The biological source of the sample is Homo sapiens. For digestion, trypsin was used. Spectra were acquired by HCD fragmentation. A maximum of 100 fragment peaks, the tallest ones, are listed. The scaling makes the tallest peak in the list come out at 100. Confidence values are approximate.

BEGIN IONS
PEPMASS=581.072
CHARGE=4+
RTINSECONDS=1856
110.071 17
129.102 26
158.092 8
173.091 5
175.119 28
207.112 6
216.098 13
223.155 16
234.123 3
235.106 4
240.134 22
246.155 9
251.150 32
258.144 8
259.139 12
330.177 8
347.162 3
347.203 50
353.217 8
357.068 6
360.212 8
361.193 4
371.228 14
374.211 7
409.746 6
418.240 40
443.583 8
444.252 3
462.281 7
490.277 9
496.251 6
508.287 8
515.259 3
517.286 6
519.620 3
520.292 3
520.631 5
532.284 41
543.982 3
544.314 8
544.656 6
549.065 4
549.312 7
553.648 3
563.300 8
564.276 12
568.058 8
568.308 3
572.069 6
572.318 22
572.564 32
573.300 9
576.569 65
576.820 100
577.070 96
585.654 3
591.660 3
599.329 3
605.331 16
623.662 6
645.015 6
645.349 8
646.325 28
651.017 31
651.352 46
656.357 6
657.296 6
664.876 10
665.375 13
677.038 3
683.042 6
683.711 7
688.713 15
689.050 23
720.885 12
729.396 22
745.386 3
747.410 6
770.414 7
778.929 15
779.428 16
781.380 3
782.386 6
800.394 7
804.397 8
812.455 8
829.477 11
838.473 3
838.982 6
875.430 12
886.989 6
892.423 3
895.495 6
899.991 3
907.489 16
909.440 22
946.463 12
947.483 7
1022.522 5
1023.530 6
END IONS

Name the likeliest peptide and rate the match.
  EKLHGTVVEGRKIEVNNATAR | 99%

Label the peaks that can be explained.
- y1, 175.12
- y2, 246.16
- y3, 347.20
- y4, 418.24
- y5, 532.28
- y6, 646.33
- y7, 745.39
- y12++, 664.88
- y12+++, 443.58
- y13++, 729.40
- y14++, 778.93
- y14+++, 519.62
- y17++, 907.49
- y17+++, 605.33
- y18+++, 651.02
- y19+++, 688.71
- b2, 258.14
- b3, 371.23
- b4, 508.29
- b15++, 838.47
- b16++, 895.50
- y1-NH3, 158.09
- y3-NH3, 330.18
- y5-NH3, 515.26
- y12-NH3++, 656.36
- y13-NH3++, 720.89
- y14-NH3++, 770.41
- b2-H2O, 240.13
- b3-H2O, 353.22
- b4-H2O, 490.28
- b7-H2O, 747.41
- b7-H2O++, 374.21
- b15-H2O++, 829.48
- b16-NH3++, 886.99
- prec-H2O++++, 576.57
- prec-NH3++++, 576.82
- internal AT, 173.09
- internal LH-CO, 223.16
- internal LH, 251.15
- imm H, 110.07
- prec-NH3++++ 13C, 577.07
- y18+++ 13C, 651.35
- y12++ 13C, 665.38
- y19+++ 13C, 689.05
- y14++ 13C, 779.43
- b15++ 13C, 838.98

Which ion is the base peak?
For m/z 576.820, the assignment is prec-NH3++++: the whole peptide after loss of ammonia.

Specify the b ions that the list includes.
b2, b3, b4, b15 and b16.

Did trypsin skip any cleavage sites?
The chain stayed uncut after K2, R11 and K12, which makes 3.

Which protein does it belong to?
RNA binding protein fox-1 homolog 1 (RBFOX1, Q9NWB1), residues 174 to 194 (other genes whose proteins hold it: 1).